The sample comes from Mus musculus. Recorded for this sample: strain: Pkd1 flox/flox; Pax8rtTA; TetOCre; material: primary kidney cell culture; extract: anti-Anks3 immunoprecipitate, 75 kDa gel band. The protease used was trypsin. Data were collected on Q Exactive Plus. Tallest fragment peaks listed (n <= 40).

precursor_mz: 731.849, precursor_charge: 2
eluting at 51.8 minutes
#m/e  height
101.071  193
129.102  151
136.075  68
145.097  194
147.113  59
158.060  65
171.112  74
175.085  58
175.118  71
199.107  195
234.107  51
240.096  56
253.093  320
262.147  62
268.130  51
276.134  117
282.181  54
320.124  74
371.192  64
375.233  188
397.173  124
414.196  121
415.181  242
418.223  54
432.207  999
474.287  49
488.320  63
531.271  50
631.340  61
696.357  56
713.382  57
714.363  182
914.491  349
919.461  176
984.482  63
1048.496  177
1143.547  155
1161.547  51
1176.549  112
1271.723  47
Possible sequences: {"ASQQEC[Propionamide]QEILSR": 0.70}
Neutral mass: 1461.683 Da
Fragment matches:
mz,ion
101.071,Q immonium
175.118,y1+
262.147,y2+
375.233,y3+
397.173,b4-H2O+
488.320,y4+
919.461,y7+
1048.496,y8+
1176.549,y9+